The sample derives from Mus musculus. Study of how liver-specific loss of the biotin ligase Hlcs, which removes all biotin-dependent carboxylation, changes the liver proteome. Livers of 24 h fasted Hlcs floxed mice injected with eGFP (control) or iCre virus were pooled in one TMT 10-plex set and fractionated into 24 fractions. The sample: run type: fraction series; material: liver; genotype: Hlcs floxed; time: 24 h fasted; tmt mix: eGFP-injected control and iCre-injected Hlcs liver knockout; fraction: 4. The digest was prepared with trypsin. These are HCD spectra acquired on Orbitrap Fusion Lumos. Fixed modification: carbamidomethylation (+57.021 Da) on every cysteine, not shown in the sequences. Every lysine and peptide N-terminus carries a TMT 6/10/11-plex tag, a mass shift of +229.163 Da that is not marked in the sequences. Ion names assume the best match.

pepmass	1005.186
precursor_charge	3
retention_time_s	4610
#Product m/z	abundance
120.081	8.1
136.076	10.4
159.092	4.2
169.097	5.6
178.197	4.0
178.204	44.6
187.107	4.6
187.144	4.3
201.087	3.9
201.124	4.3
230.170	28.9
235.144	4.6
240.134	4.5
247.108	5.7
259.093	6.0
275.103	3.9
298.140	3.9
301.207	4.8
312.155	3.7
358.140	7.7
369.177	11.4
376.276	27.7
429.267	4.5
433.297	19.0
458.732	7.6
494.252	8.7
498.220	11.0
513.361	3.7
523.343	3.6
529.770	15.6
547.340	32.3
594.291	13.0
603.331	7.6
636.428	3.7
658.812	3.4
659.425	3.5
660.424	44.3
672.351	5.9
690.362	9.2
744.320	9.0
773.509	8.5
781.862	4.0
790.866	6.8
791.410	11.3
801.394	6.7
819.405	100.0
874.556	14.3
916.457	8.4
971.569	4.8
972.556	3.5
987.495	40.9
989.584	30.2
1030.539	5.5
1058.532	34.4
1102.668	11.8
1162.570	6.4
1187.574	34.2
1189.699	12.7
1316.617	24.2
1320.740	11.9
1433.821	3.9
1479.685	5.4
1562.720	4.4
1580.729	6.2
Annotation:
136.08,imm. Y
169.10,int. PA
201.09,int. AE
201.12,int. SI
230.17,whole tag
240.13,int. PAA
259.09,int. EE
298.14,int. EPA
301.21,b1
369.18,int. EPAA
376.28,y1
429.27,b2
433.30,y2
498.22,int. PAAEE
547.34,y3
603.33,b4
660.42,y4
672.35,b5-H2O
690.36,b5
773.51,y5
791.41,a6
801.39,b6-H2O
819.41,b6
874.56,y6
916.46,b7
971.57,y7-H2O
972.56,y7-NH3
987.50,b8
989.58,y7
1030.54,a9
1058.53,b9
1102.67,y8
1187.57,b10
1189.70,y9
1316.62,b11
1320.74,y10
1433.82,y11
1479.69,b12
1562.72,b13-H2O
1580.73,b13
Candidate peptides:
* AQSSSEPAAEEYTLMSIDTIINGK [near certain]
Molecular formula: C124[13C]8H215N29[15N]2O46S
Theoretical neutral mass: 3012.5367 Da
Backbone bonds with an ion: 22 of 23
Protein match: Glutamate--cysteine ligase catalytic subunit (Gclc, P97494)
Location: 504-527
Species: Mus musculus
Stretches of unproven order: none